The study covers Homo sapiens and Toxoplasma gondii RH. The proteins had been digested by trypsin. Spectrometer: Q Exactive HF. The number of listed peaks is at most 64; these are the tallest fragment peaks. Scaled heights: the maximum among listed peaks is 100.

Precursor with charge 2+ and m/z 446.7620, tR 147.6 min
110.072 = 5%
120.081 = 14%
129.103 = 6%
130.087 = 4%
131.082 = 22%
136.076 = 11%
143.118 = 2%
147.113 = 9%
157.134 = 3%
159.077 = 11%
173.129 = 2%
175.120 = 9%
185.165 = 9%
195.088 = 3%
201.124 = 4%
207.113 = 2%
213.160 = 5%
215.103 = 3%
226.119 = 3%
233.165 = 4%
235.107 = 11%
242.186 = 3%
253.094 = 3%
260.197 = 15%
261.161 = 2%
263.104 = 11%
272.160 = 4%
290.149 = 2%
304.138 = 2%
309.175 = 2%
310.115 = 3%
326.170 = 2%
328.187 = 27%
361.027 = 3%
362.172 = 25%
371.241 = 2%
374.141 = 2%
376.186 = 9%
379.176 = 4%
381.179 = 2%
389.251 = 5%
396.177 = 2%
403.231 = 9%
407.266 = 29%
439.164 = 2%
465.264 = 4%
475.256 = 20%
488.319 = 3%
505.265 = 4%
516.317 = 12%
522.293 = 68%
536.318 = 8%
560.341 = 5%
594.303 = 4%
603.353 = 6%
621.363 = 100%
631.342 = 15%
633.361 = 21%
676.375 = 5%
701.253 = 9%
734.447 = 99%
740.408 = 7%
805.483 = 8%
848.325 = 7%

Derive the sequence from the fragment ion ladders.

Since the precursor at m/z 446.7620 has charge 2+, its neutral mass is 891.509 Da.

From the C-terminus, the y series, with water plus one proton (19.018) as its origin:
y1 147.113: +128.095 = K
y2 260.197: +113.084 = L/I
y3 407.266: +147.069 = F
y4 522.293: +115.027 = D
y5 621.363: +99.070 = V
y6 734.447: +113.084 = L/I
y7 805.483: +71.036 = A
Mass difference, last y ion to MH+: 87.03 = S

b series | from N-terminus | start H+ (1.007):
b2 159.077: +158.070 = possibly A + S, or G + T (order not shown)
b3 272.160: +113.083 = L/I

Matched to SALVDFLK, 891.507 Da calc. Telling L from I takes more than these masses.

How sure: 0.99
What each peak is: y1 147.11, y2 260.20, y3 407.27, y4 522.29, y5 621.36, y6 734.45, y7 805.48, b2 159.08, b3 272.16, y1-H2O 129.10, y1-NH3 130.09, y2-H2O 242.19, y4-NH3 505.27, y5-H2O 603.35, a2 131.08, internal LV-CO 185.17, internal LV 213.16, internal VD 215.10, internal FL-CO 233.17, internal DF-CO 235.11, internal FL 261.16, internal DF 263.10, internal LVD 328.19, internal VDF 362.17, internal DFL 376.19, internal LVDF 475.26, immonium F 120.08